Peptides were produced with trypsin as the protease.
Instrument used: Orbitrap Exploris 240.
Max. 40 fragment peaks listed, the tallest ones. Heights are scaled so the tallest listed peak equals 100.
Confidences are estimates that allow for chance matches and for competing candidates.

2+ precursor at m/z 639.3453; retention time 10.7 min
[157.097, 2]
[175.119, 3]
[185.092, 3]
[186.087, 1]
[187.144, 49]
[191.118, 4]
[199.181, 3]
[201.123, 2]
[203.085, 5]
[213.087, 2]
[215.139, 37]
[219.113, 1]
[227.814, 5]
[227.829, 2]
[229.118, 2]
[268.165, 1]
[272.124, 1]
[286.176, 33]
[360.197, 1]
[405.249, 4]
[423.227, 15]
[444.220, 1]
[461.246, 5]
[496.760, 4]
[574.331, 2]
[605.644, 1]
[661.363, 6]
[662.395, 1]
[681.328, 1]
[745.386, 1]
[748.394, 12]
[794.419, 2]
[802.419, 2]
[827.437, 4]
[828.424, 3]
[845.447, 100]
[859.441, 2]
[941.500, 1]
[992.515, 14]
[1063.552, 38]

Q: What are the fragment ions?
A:
m/z 157.097: PS-CO internal
m/z 175.119: y1+
m/z 185.092: PS internal
m/z 186.087: NA internal
m/z 187.144: a2+
m/z 191.118: AF-CO internal
m/z 201.123: SI internal
m/z 215.139: b2+
m/z 219.113: AF internal
m/z 268.165: b3-H2O+
m/z 272.124: PSS internal
m/z 286.176: b3+
m/z 360.197: y3+
m/z 423.227: y8++
m/z 444.220: y4-NH3+
m/z 461.246: y4+
m/z 496.760: y9++
m/z 574.331: y5+
m/z 661.363: y6+
m/z 748.394: y7+
m/z 827.437: y8-H2O+
m/z 828.424: y8-NH3+
m/z 845.447: y8+
m/z 992.515: y9+
m/z 1063.552: y10+

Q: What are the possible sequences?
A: TIAFPSSITNAR
Chance of being right: 0.99

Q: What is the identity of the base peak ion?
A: At m/z 845.447 the ion is y8+, which denotes the last 8 residues (PSSITNAR), charge 1+.

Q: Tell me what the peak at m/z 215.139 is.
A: The annotation at m/z 215.139 is b2+, which stands for the first 2 residues (TI), charge 1+.

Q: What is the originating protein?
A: Disulfide bond formation protein DsbI (dsbI, A0A5T0PZR5), residues 472 to 483 (other genes whose proteins hold it: 14).